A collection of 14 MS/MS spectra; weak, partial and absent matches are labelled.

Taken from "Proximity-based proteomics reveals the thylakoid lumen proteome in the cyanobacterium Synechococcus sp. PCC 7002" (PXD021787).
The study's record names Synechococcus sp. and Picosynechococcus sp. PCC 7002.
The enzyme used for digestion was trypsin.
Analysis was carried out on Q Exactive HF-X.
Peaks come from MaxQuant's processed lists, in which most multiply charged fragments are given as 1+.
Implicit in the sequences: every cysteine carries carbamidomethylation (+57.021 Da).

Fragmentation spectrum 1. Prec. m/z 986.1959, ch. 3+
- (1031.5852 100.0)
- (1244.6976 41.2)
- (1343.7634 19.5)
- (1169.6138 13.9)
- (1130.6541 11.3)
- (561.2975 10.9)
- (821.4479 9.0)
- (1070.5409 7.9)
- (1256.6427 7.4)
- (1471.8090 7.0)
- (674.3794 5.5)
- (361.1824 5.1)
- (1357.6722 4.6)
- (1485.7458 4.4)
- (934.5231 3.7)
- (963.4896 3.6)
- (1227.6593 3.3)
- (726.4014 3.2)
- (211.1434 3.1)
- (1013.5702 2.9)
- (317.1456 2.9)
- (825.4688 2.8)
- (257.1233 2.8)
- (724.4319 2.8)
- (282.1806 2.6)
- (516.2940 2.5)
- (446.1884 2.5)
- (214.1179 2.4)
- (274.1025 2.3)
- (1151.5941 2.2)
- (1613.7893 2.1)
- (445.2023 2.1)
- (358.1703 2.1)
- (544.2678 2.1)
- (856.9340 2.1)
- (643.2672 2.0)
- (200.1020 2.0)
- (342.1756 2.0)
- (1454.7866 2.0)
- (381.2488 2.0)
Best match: GDTATGGTKPAIVSTGAQVNVPLFISIGER
Conf.: confident
Mass error: -0.2 ppm | From protein: Elongation factor P (efp, B1XKV1) | Precursor neutral mass: 2955.566 Da
Annotated peaks: y9+ = 1031.5852; y11+ = 1244.6976; y12+ = 1343.7634; b13+ = 1169.6138; y10+ = 1130.6541; y5+ = 561.2975; y7+ = 821.4479; b12+ = 1070.5409; b14+ = 1256.6427; y13+ = 1471.8090; y6+ = 674.3794; y3+ = 361.1824; b15+ = 1357.6722; b17+ = 1485.7458; y8+ = 934.5231; b21++ = 963.4896; y11-NH3+ = 1227.6593; int. PL = 211.1434; y9-H2O+ = 1013.5702; int. TGGT = 317.1456; int. GAQ = 257.1233; int. PAI = 282.1806; y9++ = 516.2940; b5+ = 446.1884; int. VN = 214.1179; b3+ = 274.1025; b13-H2O+ = 1151.5941; b18+ = 1613.7893; int. TGAQ = 358.1703; y5-NH3+ = 544.2678; b19++ = 856.9340; b8-H2O+ = 643.2672; int. AQ = 200.1020; int. QVN = 342.1756; y13-NH3+ = 1454.7866; int. PAIV = 381.2488

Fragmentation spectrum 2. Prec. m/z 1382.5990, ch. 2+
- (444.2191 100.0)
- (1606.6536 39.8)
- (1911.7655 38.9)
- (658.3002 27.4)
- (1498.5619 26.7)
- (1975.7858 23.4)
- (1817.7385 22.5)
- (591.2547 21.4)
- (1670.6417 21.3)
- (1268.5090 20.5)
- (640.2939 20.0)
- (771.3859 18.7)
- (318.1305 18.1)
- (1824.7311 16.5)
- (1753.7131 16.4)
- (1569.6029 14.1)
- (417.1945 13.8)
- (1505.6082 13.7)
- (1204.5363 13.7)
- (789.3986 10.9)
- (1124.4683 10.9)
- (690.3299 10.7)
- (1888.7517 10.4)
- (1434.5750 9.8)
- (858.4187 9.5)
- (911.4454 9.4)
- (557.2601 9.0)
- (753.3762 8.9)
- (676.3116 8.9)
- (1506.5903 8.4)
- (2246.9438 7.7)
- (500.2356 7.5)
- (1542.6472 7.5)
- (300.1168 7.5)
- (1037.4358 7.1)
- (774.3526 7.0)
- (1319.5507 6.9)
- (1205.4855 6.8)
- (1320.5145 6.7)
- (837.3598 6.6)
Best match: TTDVTGTISAFTADDGSSAEM[+15.9949]VM[+15.9949]PGDR
Conf.: confident
Mass error: -0.6 ppm | From protein: Elongation factor Tu (tuf, B1XI63) | Precursor neutral mass: 2763.183 Da
Annotated peaks: y4+ = 444.2191; y16-CH4SO+ = 1606.6536; b7-H2O+ = 658.3002; y14+ = 1498.5619; y19+ = 1975.7858; y17+ = 1817.7385; y5+ = 591.2547; y16+ = 1670.6417; y12+ = 1268.5090; b8-H2O+ = 771.3859; b3+ = 318.1305; y15+ = 1569.6029; b4+ = 417.1945; y15-CH4SO+ = 1505.6082; b8+ = 789.3986; y10+ = 1124.4683; y6+ = 690.3299; y18+ = 1888.7517; y14-CH4SO+ = 1434.5750; b9-H2O+ = 858.4187; b6-H2O+ = 557.2601; b7+ = 676.3116; y22+ = 2246.9438; b5-H2O+ = 500.2356; b3-H2O+ = 300.1168; y9+ = 1037.4358; y13-CH4SO+ = 1319.5507; y7+ = 837.3598

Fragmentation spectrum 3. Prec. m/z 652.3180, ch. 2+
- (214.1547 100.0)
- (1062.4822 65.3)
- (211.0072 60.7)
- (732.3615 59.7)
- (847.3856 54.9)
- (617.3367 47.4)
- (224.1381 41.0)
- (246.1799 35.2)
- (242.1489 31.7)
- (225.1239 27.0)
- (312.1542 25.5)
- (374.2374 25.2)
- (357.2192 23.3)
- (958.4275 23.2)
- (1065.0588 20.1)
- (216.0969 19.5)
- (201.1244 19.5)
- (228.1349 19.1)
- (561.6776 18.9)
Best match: no peptide assigned
Precursor neutral mass: 1302.621 Da

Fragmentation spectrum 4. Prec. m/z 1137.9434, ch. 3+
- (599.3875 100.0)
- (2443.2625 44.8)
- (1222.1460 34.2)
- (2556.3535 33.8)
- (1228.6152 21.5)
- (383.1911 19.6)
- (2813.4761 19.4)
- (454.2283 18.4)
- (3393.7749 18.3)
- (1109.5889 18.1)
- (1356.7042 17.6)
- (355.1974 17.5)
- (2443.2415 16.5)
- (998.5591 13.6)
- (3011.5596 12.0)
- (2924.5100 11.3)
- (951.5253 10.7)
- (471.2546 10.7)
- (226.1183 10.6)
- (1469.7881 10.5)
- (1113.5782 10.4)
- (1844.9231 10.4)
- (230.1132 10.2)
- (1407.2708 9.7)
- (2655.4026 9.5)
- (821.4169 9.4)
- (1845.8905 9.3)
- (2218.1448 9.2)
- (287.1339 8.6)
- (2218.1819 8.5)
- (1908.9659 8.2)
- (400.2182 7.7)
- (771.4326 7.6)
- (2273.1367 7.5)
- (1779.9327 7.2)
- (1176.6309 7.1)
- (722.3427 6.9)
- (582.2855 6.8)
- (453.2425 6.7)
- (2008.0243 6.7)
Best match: QTGLAQGTVLPQPLVEFYLKDDNLGDPLLTR
Conf.: confident
Mass error: -0.1 ppm | From protein: Phosphoribosylaminoimidazole-succinocarboxamide synthase (purC, B1XNE9) | Precursor neutral mass: 3410.808 Da
Annotated peaks: y5+ = 599.3875; y21+ = 2443.2625; y21++ = 1222.1460; y22+ = 2556.3535; y11+ = 1228.6152; b4-NH3+ = 383.1911; b5-NH3+ = 454.2283; y19++ = 1109.5889; y12+ = 1356.7042; y9+ = 998.5591; y26-NH3+ = 2924.5100; b10-H2O+ = 951.5253; b5+ = 471.2546; int. PQ = 226.1183; y13+ = 1469.7881; y10+ = 1113.5782; b2+ = 230.1132; y25++ = 1407.2708; y23+ = 2655.4026; b3+ = 287.1339; y19+ = 2218.1819; y16+ = 1908.9659; b4+ = 400.2182; y7+ = 771.4326; b17+ = 1779.9327; b12-H2O+ = 1176.6309; b6-NH3+ = 582.2855; b5-H2O+ = 453.2425; y17+ = 2008.0243

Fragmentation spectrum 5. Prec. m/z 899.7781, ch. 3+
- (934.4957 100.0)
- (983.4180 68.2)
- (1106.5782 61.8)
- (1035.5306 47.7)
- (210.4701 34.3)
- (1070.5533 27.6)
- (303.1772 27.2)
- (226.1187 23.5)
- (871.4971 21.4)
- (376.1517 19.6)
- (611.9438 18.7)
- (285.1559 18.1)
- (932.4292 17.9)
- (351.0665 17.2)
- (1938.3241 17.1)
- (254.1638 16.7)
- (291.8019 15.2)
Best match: M[+15.9949]DIIQHGGDPQVGNLATPINASAFSK
Conf.: possible
Precursor neutral mass: 2696.312 Da
Annotated peaks: y9+ = 934.4957; b9+ = 983.4180; y11+ = 1106.5782; int. PQ = 226.1187; b3+ = 376.1517; int. QVG = 285.1559

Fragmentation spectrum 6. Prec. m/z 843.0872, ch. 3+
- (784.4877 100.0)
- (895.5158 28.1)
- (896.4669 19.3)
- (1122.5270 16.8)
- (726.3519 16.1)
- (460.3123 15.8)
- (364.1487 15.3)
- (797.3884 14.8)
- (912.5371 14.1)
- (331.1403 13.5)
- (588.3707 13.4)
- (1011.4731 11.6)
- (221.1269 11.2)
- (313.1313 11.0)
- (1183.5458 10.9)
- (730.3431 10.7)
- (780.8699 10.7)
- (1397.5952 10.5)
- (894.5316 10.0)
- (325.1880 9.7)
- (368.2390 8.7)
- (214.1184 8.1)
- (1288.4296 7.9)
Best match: none found
Precursor neutral mass: 2526.240 Da

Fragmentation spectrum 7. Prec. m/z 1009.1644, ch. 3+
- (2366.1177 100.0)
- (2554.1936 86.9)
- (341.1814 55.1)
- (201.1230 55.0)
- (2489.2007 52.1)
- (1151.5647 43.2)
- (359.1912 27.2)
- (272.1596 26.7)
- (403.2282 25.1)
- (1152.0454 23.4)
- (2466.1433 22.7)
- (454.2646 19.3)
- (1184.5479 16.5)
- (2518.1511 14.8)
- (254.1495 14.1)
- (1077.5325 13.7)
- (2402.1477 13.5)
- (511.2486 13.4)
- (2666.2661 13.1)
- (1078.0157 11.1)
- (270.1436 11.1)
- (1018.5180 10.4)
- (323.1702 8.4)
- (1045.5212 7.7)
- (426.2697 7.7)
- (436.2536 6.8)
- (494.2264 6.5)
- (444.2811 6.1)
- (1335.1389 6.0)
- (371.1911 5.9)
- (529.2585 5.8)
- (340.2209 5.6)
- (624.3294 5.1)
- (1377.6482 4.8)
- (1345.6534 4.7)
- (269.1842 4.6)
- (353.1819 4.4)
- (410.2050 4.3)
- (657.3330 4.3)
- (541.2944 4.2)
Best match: SLASISTPDSSTIM[+15.9949]IQPFDRGSLSDVER
Conf.: probable
Mass error: +0.1 ppm | From protein: Ribosome-recycling factor (frr, B1XJ13) | Precursor neutral mass: 3024.471 Da
Annotated peaks: y21+ = 2366.1177; y23+ = 2554.1936; b4-H2O+ = 341.1814; b2+ = 201.1230; b4+ = 359.1912; b3+ = 272.1596; y3+ = 403.2282; b5-H2O+ = 454.2646; b3-H2O+ = 254.1495; y19++ = 1077.5325; y9+ = 1018.5180; y19-CH4SO++ = 1045.5212; b6-H2O+ = 541.2944

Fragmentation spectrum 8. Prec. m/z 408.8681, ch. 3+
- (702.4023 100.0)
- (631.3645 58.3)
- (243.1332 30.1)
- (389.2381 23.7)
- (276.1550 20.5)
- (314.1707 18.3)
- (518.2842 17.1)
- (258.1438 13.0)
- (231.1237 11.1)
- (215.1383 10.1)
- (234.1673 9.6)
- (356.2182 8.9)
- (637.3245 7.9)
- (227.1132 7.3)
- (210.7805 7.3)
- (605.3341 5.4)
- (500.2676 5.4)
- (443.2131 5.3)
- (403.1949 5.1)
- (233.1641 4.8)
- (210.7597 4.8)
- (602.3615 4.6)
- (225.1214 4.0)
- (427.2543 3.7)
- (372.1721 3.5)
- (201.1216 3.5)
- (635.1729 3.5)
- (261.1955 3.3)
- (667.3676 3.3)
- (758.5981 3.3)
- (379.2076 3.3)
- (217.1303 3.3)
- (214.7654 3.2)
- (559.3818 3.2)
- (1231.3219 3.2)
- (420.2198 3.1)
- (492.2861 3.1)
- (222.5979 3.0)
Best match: unknown
Precursor neutral mass: 1223.582 Da

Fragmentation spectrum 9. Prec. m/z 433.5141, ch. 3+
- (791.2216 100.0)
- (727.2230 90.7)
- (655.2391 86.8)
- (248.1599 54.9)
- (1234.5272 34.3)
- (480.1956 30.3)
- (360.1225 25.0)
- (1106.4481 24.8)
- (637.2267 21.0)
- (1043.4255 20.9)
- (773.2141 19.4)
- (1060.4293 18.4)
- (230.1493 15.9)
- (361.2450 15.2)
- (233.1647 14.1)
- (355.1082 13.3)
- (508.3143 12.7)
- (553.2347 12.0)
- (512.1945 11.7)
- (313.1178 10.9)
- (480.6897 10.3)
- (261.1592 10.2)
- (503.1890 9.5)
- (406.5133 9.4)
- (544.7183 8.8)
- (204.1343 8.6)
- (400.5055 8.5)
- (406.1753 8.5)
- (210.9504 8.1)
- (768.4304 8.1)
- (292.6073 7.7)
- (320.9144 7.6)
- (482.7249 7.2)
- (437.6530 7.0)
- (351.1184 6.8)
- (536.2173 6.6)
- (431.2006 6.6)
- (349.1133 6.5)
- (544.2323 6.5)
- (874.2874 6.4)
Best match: not identified
Precursor neutral mass: 1297.520 Da

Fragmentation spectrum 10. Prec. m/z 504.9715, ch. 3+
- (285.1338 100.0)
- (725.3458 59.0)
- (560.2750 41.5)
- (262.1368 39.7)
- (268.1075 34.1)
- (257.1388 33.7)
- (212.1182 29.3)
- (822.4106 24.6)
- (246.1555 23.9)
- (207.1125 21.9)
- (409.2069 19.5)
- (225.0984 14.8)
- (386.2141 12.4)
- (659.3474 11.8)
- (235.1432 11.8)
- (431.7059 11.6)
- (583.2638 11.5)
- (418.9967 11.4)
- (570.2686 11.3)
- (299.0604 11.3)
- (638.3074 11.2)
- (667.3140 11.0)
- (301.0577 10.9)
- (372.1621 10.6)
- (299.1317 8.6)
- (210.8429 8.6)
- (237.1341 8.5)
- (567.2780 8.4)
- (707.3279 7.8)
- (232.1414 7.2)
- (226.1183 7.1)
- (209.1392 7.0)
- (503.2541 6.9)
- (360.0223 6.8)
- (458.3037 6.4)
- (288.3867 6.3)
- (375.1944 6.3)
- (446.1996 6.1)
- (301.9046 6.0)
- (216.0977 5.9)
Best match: no peptide assigned
Precursor neutral mass: 1511.893 Da

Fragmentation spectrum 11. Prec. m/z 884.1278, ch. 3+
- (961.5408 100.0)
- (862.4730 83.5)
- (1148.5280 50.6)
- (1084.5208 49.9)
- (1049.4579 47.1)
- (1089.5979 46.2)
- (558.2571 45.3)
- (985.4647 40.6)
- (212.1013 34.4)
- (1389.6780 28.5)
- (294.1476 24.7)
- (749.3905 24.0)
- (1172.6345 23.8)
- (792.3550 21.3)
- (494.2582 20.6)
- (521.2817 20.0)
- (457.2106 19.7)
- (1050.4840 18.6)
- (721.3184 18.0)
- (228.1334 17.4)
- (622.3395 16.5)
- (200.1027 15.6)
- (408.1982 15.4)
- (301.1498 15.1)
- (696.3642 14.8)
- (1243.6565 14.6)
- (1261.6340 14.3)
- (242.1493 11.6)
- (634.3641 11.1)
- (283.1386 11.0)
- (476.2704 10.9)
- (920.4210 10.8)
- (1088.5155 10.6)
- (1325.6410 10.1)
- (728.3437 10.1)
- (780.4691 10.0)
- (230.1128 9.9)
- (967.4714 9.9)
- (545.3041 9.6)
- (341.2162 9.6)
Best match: NGVHIIDLVQTAQLVEQAYTYM[+15.9949]K
Conf.: probable
Mass error: +5.4 ppm | From protein: Small ribosomal subunit protein uS2 (rpsB, B1XQQ1) | Precursor neutral mass: 2649.362 Da
Annotated peaks: b9+ = 961.5408; b8+ = 862.4730; y9+ = 1148.5280; y9-CH4SO+ = 1084.5208; y8+ = 1049.4579; b10+ = 1089.5979; y4+ = 558.2571; y8-CH4SO+ = 985.4647; int. QT-H2O = 212.1013; y11+ = 1389.6780; y2+ = 294.1476; b7+ = 749.3905; b11-H2O+ = 1172.6345; y6+ = 792.3550; y4-CH4SO+ = 494.2582; b5+ = 521.2817; y3+ = 457.2106; y5+ = 721.3184; int. VQ = 228.1334; b12-H2O++ = 622.3395; int. AQ = 200.1027; b4+ = 408.1982; int. QTA = 301.1498; int. QL = 242.1493; b6+ = 634.3641; int. QTA-H2O = 283.1386; y7+ = 920.4210; int. QT = 230.1128; b10++ = 545.3041; int. LVQ = 341.2162

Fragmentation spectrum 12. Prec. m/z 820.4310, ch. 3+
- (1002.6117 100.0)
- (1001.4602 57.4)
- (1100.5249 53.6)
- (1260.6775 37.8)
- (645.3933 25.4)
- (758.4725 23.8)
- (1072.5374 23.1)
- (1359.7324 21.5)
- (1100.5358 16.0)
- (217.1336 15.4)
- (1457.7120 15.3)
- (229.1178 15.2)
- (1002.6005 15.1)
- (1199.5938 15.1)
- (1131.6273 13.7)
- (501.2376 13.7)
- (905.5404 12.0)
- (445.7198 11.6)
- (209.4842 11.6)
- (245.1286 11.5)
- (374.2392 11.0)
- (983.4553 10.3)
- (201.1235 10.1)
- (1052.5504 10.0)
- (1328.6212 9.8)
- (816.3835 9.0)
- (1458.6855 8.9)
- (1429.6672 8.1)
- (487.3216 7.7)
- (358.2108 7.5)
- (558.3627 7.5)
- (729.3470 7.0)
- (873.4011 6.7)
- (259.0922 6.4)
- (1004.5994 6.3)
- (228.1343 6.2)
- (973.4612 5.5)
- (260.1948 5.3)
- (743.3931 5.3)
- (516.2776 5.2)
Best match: no peptide assigned
Precursor neutral mass: 2458.271 Da

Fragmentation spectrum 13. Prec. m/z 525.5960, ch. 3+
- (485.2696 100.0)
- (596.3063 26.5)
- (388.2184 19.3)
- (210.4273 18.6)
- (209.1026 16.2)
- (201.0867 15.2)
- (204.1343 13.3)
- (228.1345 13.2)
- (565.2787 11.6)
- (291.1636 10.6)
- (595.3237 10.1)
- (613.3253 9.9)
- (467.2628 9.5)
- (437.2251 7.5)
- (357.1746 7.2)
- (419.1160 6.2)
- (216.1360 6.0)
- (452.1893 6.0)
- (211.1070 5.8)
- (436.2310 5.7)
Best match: none found
Precursor neutral mass: 1573.766 Da

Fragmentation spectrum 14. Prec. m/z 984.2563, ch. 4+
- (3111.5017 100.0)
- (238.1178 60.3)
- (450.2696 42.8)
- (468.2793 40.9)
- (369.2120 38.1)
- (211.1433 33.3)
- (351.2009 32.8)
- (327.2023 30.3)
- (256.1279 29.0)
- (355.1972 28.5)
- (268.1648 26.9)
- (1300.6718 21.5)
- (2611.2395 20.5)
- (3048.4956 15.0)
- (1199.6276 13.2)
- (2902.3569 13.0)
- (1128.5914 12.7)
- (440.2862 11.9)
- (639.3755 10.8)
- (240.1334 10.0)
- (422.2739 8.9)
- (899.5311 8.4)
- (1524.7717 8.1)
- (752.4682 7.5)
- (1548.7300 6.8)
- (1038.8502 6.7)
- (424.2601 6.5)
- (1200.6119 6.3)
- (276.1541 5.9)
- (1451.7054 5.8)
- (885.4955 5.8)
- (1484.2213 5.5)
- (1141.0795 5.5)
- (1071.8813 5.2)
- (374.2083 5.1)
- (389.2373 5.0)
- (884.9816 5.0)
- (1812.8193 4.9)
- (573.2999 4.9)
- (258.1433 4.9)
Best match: ASPVPIGTVPIYQALESVHGNM[+15.9949]ENLTANDFLHIIEK
Conf.: probable
Mass error: -0.5 ppm | From protein: Phosphomethylpyrimidine synthase (thiC, B1XIG4) | Precursor neutral mass: 3932.996 Da
Annotated peaks: b3-H2O+ = 238.1178; y7++ = 450.2696; int. PIGTV = 468.2793; int. PIGT = 369.2120; int. PI = 211.1433; a4+ = 327.2023; b3+ = 256.1279; b4+ = 355.1972; int. PIG = 268.1648; y11+ = 1300.6718; y23+ = 2611.2395; y10+ = 1199.6276; y25+ = 2902.3569; y9+ = 1128.5914; y5+ = 639.3755; y7+ = 899.5311; y6+ = 752.4682; y2+ = 276.1541; y25++ = 1451.7054; int. PIY = 374.2083; y3+ = 389.2373; int. PIYQA = 573.2999; y2-H2O+ = 258.1433